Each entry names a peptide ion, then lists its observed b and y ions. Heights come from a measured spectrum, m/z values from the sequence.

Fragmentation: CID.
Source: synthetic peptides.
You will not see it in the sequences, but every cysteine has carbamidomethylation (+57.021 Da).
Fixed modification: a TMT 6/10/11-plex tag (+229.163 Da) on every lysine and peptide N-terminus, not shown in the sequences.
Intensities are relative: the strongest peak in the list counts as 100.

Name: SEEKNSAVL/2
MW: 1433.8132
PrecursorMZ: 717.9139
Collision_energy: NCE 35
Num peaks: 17
317.202 2 b1+
446.245 4 b2+
466.776 4 b4++
495.295 5 y7++
503.282 5 y5+
523.798 7 b5++
559.816 16 y8++
567.314 16 b6++
575.287 5 b3+
602.832 49 b7++
652.367 100 b8++
860.540 5 y6+
932.545 1 b4+
989.583 4 y7+
1046.588 1 b5+
1118.625 3 y8+
1204.657 2 b7+

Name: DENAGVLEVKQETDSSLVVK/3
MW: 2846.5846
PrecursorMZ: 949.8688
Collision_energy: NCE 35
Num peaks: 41
344.252 2 y4++
345.197 9 b1+
376.276 24 y1+
474.240 14 b2+
475.344 14 y2+
539.321 2 y8++
574.413 12 y3+
588.283 9 b3+
603.843 2 y9++
659.320 10 b4+
687.497 5 y4+
716.341 10 b5+
757.435 21 b10++
774.529 9 y5+
815.410 19 b6+
821.464 21 b11++
846.501 17 y11++
861.561 48 y6+
885.986 55 b12++
896.035 24 y12++
928.494 100 b7+
936.509 3 b13++
960.556 9 y13++
976.588 5 y7+
994.023 98 b14++
1017.098 17 y14++
1037.539 3 b15++
1057.536 19 b8+
1066.633 7 y15++
1077.635 17 y8+
1081.055 9 b16++
1095.143 9 y16++
1130.662 14 y17++
1137.597 19 b17++
1156.605 7 b9+
1187.131 36 b18++
1206.678 9 y9+
1236.665 21 b19++
1252.205 7 y19++
1334.736 5 y10+
1513.863 3 b10+

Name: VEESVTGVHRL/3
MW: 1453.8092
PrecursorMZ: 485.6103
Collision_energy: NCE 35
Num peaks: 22
213.135 6 y3++
262.669 5 y4++
288.203 9 y2+
291.180 11 y5++
329.239 9 b1+
341.703 58 y6++
391.238 6 y7++
425.262 34 y3+
434.754 4 y8++
458.281 100 b2+
499.275 1 y9++
524.330 11 y4+
581.352 46 y5+
584.314 10 b9++
587.324 10 b3+
674.356 31 b4+
682.399 38 y6+
773.424 28 b5+
781.468 1 y7+
874.472 4 b6+
931.493 6 b7+
1030.562 1 b8+

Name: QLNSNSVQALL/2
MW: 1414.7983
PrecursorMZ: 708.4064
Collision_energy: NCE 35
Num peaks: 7
444.282 40 y4+
471.313 20 b2+
585.356 100 b3+
672.388 20 b4+
972.531 100 b7+
1100.590 40 b8+
1171.627 60 b9+